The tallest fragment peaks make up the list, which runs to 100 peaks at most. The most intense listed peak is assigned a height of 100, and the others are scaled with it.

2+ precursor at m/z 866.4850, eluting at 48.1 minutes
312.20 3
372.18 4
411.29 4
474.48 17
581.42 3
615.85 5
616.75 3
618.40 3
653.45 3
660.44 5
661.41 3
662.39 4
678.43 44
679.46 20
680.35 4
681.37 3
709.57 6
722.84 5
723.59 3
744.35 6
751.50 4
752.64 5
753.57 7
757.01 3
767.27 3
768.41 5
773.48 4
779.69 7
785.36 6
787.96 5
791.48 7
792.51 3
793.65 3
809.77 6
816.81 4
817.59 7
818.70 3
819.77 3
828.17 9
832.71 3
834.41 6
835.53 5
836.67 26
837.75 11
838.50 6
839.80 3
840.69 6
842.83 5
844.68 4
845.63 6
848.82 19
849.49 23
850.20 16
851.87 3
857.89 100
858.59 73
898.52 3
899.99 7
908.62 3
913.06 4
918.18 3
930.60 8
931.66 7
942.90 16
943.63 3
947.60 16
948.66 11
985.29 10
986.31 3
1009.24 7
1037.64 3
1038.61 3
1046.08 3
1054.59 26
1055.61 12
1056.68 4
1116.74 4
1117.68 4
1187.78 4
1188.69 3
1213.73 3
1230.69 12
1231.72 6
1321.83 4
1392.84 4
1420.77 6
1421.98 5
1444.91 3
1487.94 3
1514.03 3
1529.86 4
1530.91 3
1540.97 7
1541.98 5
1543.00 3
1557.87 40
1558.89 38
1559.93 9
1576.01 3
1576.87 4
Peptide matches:
1. NLSGINGEIRPGIVHR | 0.99
Modifications: none
Molecular formula: C74H126N26O22
Calculated mass: 1730.9540 Da
Matched intensity: 47%
Source protein: Pseudouridine synthase (NWMN_1108, A0A0H3K874)
Taxon: Staphylococcus aureus
Precursor neutral mass: 1730.955 Da
Peaks accounted for: {"p-H2O++": 857.89, "y(6)+": 678.43, "b(15)+": 1557.87, "b(15)+ M+1": 1558.89, "b(10)+": 1054.59, "y(6)+ M+1": 679.46, "y(8)++": 474.48, "y(8)+": 947.60, "y(11)-NH3+": 1230.69, "b(10)+ M+1": 1055.61, "y(8)+ M+1": 948.66, "y(8)-NH3+": 930.60, "y(7)-NH3+": 817.59, "b(8)+": 785.36, "b(14)+": 1420.77, "y(7)+": 834.41, "y(11)-NH3+ M+1": 1231.72, "b(8)-NH3+": 768.41, "y(6)-H2O+": 660.44, "y(10)-NH3+": 1116.74, "b(13)+": 1321.83, "y(10)-NH3+ M+1": 1117.68, "y(3)+": 411.29, "b(4)+": 372.18, "b(10)-NH3+": 1037.64, "y(7)-NH3+ M+1": 818.70, "y(2)+": 312.20, "b(9)+": 898.52}

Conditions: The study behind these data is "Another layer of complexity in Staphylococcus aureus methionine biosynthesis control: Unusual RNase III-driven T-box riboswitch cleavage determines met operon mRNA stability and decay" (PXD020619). Source species: Staphylococcus aureus subsp. aureus str. Newman. Experimental condition: strain: Newman; material: cells; medium: chemically defined medium without methionine; treatment: methionine addition after methionine deprivation; dose: 10 mM methionine; time: 240 min after methionine addition; method: Orbitrap Elite, label-free. Proteins were subjected to digestion with trypsin. Ions fragmented via CID. The fragment scans are low resolution (about ±0.5 m/z).